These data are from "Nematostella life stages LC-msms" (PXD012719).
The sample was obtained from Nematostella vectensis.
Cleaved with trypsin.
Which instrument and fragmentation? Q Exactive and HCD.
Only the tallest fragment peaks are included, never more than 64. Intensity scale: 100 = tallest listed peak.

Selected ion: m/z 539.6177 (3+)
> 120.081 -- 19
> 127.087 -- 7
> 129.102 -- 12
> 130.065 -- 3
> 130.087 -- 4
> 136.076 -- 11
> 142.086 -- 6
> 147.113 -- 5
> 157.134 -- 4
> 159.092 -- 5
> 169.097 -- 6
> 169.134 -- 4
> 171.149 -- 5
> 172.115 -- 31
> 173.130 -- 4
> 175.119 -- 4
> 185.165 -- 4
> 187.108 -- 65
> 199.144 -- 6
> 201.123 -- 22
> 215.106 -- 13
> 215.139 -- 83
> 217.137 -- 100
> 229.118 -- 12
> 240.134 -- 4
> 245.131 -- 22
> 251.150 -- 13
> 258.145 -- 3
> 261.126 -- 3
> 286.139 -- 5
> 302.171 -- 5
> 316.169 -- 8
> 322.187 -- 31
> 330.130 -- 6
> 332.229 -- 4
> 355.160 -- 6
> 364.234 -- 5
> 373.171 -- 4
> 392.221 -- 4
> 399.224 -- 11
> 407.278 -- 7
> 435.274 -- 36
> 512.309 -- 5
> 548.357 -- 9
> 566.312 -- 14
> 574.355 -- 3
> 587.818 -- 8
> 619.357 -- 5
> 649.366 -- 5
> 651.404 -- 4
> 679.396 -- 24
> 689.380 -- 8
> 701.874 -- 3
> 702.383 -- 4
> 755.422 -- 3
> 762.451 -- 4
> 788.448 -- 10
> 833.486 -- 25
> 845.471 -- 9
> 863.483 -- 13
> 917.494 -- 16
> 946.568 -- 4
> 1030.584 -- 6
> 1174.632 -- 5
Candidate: DVDLGSIEVDLEGKK
Reliability: confident, 99%
Formula: C69H117N17O27
Precursor mass error: +0.5 ppm
Intensity explained: 19%
Bond coverage: 10 of 14
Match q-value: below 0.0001
Source protein: Uncharacterized protein (NEMVEDRAFT_v1g242082, A7S0Z4)
Location: 187-201
Taxon: Nematostella vectensis
Observed mass: 1615.831 Da
Fragment annotation: y1-H2O (129.102); y1-NH3 (130.087); y1 (147.113); a2 (187.108); b3 (330.130); y3 (332.229); y5 (574.355); y11(2+) (587.818); y6 (689.380); y13(2+) (701.874); y7 (788.448); y8 (917.494); y9 (1030.584); y11 (1174.632)